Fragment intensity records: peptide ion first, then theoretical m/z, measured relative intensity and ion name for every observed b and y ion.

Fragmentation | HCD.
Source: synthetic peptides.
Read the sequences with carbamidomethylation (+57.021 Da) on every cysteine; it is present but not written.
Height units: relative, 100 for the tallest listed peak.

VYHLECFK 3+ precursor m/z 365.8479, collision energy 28
147.113, 16 y1
200.603, 1 b3^2+
294.181, 13 y2
321.666, 1 b5^2+
400.198, 7 b3
417.202, 100 y6^2+
454.212, 22 y3
498.734, 77 y7^2+
583.254, 22 y4
642.325, 2 b5
696.339, 75 y5
802.355, 1 b6
833.397, 7 y6

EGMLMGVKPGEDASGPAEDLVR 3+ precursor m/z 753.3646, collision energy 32
175.119, 31 y1
187.071, 55 b2
318.112, 69 b3
387.271, 27 y3
400.219, 48 y7^2+
428.730, 9 y8^2+
431.196, 6 b4
502.298, 22 y4
631.341, 27 y5
702.378, 36 y6
706.836, 51 y14^2+
770.884, 71 y15^2+
799.431, 74 y7
820.418, 7 y16^2+
848.929, 54 y17^2+
856.452, 64 y8
914.449, 60 y18^2+
943.484, 57 y9
970.991, 28 y19^2+
1014.521, 26 y10
1129.538, 9 b11
1129.548, 9 y11
1315.612, 16 y13
1412.665, 100 y14

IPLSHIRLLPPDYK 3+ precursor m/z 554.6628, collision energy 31
147.113, 71 y1
211.144, 26 b2
310.176, 100 y2
465.798, 17 b8^2+
619.309, 57 y5
626.364, 8 y10^2+
669.880, 65 y11^2+
676.906, 18 b12^2+
726.422, 69 y12^2+
774.948, 84 y13^2+
930.588, 47 b8
1043.672, 8 b9

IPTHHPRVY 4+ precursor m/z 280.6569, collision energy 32
182.081, 10 y1
267.655, 5 y4^2+
281.150, 5 y2
336.179, 6 y8^3+
336.185, 6 y5^2+
404.714, 4 y6^2+
437.251, 12 y3
455.238, 4 y7^2+
534.303, 100 y4
671.362, 50 y5

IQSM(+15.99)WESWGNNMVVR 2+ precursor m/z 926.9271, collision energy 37
175.119, 83 y1
242.150, 72 b2
274.187, 25 y2
329.182, 50 b3
373.256, 21 y3
504.296, 6 y4
732.382, 7 y6
789.404, 84 y7
975.483, 52 y8
1062.515, 100 y9
1191.557, 63 y10
1377.637, 36 y11

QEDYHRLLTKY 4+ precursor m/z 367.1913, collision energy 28
182.081, 100 y1
310.176, 18 y2
310.855, 12 y7^3+
365.210, 60 y8^3+
397.250, 22 y6^2+
403.552, 39 y9^3+
411.224, 15 y3
428.895, 21 b10^3+
465.780, 74 y7^2+
524.308, 11 y4
547.311, 12 y8^2+
604.825, 11 y9^2+